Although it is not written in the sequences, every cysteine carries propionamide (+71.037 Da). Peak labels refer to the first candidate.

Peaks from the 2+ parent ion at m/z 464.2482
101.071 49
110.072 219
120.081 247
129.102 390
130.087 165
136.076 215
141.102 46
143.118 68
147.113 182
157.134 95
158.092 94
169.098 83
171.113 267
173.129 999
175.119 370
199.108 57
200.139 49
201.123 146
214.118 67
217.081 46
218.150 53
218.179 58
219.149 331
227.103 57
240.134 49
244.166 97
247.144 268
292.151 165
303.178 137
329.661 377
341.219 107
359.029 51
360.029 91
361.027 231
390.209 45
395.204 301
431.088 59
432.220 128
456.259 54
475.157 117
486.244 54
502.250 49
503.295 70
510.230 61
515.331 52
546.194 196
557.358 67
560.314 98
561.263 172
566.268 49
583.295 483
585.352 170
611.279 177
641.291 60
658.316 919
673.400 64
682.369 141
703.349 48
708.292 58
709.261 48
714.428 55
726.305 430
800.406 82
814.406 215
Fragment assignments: 175.12 y1 | 303.18 y2 | 432.22 y3 | 561.26 y4 | 658.32 y5 | 329.66 y5²⁺ | 814.41 y7 | 171.11 b2 | 158.09 y1-NH3 | 641.29 y5-NH3 | 143.12 a2 | 101.07 imm Q
Best hit: IGVPEEQR
Chance of being right: 0.99
PTMs: none
Formula: C39H66N12O14
Calculated monoisotopic mass: 926.4821 Da
Precursor error: -0.3 ppm
Bond coverage: 7 of 7
Observed mass: 926.482 Da
Order not fixed by the main ion series: none

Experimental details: Proteolysis: trypsin. Instrument: Q Exactive.